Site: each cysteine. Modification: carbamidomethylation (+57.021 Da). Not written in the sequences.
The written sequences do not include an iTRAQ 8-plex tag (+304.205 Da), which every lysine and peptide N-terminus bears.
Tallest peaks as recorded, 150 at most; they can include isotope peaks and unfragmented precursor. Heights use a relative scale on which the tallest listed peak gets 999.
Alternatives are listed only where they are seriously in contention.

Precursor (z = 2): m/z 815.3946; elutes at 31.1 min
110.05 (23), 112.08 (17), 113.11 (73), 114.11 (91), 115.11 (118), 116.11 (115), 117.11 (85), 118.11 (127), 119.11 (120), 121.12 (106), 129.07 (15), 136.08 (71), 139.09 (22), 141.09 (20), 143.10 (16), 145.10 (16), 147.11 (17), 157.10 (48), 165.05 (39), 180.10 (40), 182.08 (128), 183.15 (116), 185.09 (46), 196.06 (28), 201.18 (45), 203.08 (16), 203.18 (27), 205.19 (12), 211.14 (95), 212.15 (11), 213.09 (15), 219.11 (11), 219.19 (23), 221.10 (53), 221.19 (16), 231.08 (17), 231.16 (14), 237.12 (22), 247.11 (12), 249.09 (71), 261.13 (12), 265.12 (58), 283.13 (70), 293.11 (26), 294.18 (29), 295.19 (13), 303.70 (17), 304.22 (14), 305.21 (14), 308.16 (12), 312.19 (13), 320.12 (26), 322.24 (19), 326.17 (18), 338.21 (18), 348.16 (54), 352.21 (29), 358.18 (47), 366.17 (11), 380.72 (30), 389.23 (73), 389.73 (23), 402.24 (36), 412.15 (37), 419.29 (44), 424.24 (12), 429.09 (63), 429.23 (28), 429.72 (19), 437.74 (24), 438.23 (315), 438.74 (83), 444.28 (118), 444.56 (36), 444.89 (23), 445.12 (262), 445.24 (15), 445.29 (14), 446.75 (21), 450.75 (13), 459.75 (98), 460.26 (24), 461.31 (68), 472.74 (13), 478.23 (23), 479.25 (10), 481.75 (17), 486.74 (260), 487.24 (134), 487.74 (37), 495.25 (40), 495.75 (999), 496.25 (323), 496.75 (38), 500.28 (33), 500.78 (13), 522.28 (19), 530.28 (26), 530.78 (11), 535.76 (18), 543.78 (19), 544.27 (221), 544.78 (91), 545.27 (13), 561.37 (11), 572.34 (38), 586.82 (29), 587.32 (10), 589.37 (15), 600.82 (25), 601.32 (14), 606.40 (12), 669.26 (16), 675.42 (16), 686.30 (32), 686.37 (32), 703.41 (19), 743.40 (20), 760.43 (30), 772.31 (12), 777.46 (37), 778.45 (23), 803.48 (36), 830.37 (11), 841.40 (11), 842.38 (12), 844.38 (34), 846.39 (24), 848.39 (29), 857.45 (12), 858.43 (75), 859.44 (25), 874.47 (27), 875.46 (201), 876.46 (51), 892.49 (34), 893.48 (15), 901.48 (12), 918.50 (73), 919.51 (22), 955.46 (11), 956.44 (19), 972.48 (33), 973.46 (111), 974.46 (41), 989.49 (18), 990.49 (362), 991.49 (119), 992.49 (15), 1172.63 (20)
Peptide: RQNGDDPLM[Oxidation]TY
Estimated probability: 99%
Mass error: -1.5 ppm
Share of listed intensity explained: 69%
Cleavages seen: 10 of 10
Measured neutral mass: 1628.775 Da
Peptide ends: one end was not made by the enzyme
Ion assignments:
reporter ion: 113.11
reporter ion: 114.11
reporter ion: 115.11
reporter ion: 116.11
reporter ion: 117.11
reporter ion: 118.11
reporter ion: 119.11
reporter ion: 121.12
imm(Y): 136.08
y1: 182.08
internal-PL-CO: 183.15
internal-DP-CO: 185.09
internal-PL: 211.14
internal-PL 13C: 212.15
internal-DP: 213.09
internal-M[Oxidation]T-CO: 221.10
internal-M[Oxidation]T-H2O: 231.08
internal-M[Oxidation]T: 249.09
internal-LM[Oxidation]: 261.13
y2-H2O: 265.12
y2: 283.13
tag ion: 305.21
internal-DPL: 326.17
internal-PLM[Oxidation]: 358.18
y3-CH4SO: 366.17
y3-H2O: 412.15
b5-H2O++: 429.23
b5-NH3++: 429.72
b5++: 438.23
b5++ 13C: 438.74
b1: 461.31
y4-CH4SO: 479.25
b6-H2O++: 486.74
b6-H2O++ 13C: 487.24
b6-H2O++ 13C2: 487.74
b6++: 495.75
b6++ 13C: 496.25
b6++ 13C2: 496.75
b7-NH3++: 535.76
b7++: 544.27
b7++ 13C: 544.78
b7++ 13C2: 545.27
a2: 561.37
b2-NH3: 572.34
b2: 589.37
b8++: 600.82
b8++ 13C: 601.32
a3: 675.42
b3: 703.41
b4-NH3: 743.40
b4: 760.43
b5-H2O: 857.45
b5-NH3: 858.43
b5-NH3 13C: 859.44
b5: 875.46
b5 13C: 876.46
b6-H2O: 972.48
b6-NH3: 973.46
b6-NH3 13C: 974.46
b6: 990.49
b6 13C: 991.49
b6 13C2: 992.49

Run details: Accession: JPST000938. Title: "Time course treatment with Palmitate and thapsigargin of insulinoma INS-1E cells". Organism: Rattus rattus. Recorded for this sample: material: INS-1E insulinoma cells; strain: INS-1E. The digesting enzyme was trypsin. How were the spectra acquired? On LTQ Orbitrap Velos, using HCD.